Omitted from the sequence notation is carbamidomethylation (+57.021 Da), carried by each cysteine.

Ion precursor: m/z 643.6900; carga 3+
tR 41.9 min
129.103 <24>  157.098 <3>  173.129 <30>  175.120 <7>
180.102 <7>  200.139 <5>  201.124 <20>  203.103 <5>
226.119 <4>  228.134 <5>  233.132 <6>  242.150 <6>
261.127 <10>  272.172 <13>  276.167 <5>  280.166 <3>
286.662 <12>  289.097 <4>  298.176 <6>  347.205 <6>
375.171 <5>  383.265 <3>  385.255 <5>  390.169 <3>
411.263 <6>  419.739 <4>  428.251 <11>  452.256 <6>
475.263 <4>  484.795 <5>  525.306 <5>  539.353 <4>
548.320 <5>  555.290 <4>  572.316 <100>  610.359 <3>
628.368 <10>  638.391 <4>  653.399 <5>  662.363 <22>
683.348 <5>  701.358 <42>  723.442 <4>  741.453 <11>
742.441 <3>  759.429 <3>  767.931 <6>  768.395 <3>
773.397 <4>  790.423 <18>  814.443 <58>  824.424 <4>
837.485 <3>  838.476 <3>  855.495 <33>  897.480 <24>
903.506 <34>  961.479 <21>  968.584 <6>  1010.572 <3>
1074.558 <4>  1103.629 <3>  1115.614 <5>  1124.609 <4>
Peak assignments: 572.32 -> y5 | 814.44 -> y7 | 701.36 -> y6 | 855.50 -> b8 | 173.13 -> int. SL-CO | 897.48 -> y8-CH4SO | 961.48 -> y8 | 201.12 -> int. SL | 286.66 -> y5^2+ | 741.45 -> b7 | 428.25 -> b4 | 628.37 -> b6 | 261.13 -> int. IM[Oxidation] | 175.12 -> y1 | 298.18 -> int. PSL | 347.21 -> y3 | 968.58 -> b9 | 411.26 -> int. PSLI | 233.13 -> int. IM[Oxidation]-CO | 525.31 -> int. PSLIN | 484.80 -> b9^2+ | 683.35 -> y6-H2O | 203.10 -> b2 | 200.14 -> int. IN-CO | 276.17 -> y2 | 228.13 -> int. IN | 1115.61 -> b10 | 375.17 -> int. NIM[Oxidation] | 638.39 -> int. PSLINI | 555.29 -> y5-NH3 | 226.12 -> int. PQ | 1074.56 -> y9 | 475.26 -> y4 | 419.74 -> b8-NH3^2+ | 723.44 -> b7-H2O | 1124.61 -> y10-CH4SO | 838.48 -> b8-NH3 | 610.36 -> b6-H2O | 390.17 -> int. M[Oxidation]IE | 157.10 -> b3-H2O^2+ | 280.17 -> int. PSL-H2O | 837.49 -> b8-H2O
Putative peptide: TTKPSLINIM[Oxidation]IEPQATR 0.99
Molecular formula: C83H145N23O27S; Calculated mass: 1928.0401 Da; Backbone bonds with an ion: 13 of 16; Protein match: 2-hydroxyacyl-CoA lyase 1 (HACL1, Q9UJ83); Protein's organism: Homo sapiens; Precursor neutral mass: 1928.048 Da; Order taken from the database: K3-P4, S5-L6

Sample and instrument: organism=Homo sapiens. Fragmentation = HCD.